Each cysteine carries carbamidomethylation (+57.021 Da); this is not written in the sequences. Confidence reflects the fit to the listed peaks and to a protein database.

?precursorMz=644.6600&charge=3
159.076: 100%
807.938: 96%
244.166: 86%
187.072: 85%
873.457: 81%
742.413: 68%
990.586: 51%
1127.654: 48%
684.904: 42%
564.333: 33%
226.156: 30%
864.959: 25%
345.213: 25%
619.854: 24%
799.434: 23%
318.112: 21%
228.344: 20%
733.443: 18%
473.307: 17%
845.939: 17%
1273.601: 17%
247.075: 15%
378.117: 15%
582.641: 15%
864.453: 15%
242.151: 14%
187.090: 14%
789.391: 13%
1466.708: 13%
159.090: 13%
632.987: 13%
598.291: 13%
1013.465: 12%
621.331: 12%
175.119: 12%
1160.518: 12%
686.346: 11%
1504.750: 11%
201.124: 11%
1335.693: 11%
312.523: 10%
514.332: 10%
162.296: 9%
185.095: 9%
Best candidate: GEMMDLQHGSLFLKTPK
Conf.: 0.99
Backbone bonds with an ion: 8 of 16
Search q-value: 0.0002
Source protein: L-lactate dehydrogenase A chain (Ldha, P06151)
Fragment assignments:
  159.076 a_2
  187.072 b_2
  201.124 internal SL
  226.156 y_2-H2O
  242.151 internal LQ
  244.166 y_2
  247.075 internal MD
  318.112 b_3
  345.213 y_3
  378.117 internal MMD
  473.307 y_4
  564.333 y_10++
  582.641 y_15+++
  619.854 y_11-NH3++
  684.904 y_12++
  742.413 y_13++
  807.938 y_14++
  864.453 y_15-H2O++
  864.959 y_15-H2O++ isotope
  873.457 y_15++
  1127.654 y_10

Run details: The specimen is from Mus musculus. Sample details: material: platelet lysate; extract: HILIC glycopeptide enrichment of tryptic peptides. The digest was prepared with trypsin. Acquired on Orbitrap Exploris 480 with HCD.